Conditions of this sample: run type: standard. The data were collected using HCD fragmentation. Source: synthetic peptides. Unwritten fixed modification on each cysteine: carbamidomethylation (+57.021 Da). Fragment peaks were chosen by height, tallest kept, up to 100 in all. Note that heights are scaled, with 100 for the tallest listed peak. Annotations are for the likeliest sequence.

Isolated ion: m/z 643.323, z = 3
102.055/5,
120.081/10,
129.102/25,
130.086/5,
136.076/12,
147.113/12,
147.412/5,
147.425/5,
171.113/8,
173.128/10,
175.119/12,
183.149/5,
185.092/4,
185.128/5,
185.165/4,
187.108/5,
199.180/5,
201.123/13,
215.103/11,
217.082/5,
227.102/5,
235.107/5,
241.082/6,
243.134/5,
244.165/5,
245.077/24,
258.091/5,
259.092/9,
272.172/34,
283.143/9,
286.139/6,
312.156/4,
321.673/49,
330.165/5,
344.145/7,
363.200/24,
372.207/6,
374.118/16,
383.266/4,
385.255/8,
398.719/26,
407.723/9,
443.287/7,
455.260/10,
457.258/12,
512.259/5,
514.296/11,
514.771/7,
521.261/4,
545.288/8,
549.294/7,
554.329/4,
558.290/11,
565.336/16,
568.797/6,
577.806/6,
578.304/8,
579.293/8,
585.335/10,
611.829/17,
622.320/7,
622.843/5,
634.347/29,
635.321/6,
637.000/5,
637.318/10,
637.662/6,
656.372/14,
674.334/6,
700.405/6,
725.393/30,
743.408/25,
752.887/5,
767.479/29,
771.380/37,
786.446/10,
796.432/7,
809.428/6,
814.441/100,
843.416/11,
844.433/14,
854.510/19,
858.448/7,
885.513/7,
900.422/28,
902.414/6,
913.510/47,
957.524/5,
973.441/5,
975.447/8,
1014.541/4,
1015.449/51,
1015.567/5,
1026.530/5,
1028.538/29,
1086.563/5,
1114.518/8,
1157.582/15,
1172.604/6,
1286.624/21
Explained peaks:
b8: 814.441
y8: 1015.449
y5++: 321.673
b9: 913.510
y6: 771.380
y2: 272.172
b7-H2O: 725.393
b10: 1028.538
y7: 900.422
b8-H2O++: 398.719
b7: 743.408
internal DE: 245.077
b7-H2O++: 363.200
b12: 1286.624
internal DEE: 374.118
b11: 1157.582
b6: 656.372
internal LS: 201.123
y1: 175.119
b9++: 457.258
internal VD: 215.103
b5: 585.335
internal LS-CO: 173.128
p-H2O+++: 637.318
a8: 786.446
internal EE: 259.092
b8++: 407.723
internal AV: 171.113
y9: 1114.518
y4: 545.288
y3: 385.255
b11++: 579.293
b10++: 514.771
internal VDE: 344.145
b8-H2O: 796.432
a9: 885.513
b7++: 372.207
internal EE-H2O: 241.082
internal AVD: 286.139
internal DE-CO: 217.082
internal PC: 258.091
internal EP: 227.102
immonium E: 102.055
internal VD-CO: 187.108
Suggested sequence: RLSLDASAVDEEPCLPR 0.99
Mods: only the fixed ones
Elemental formula: C80H134N24O29S
Cleavages seen: 12 of 16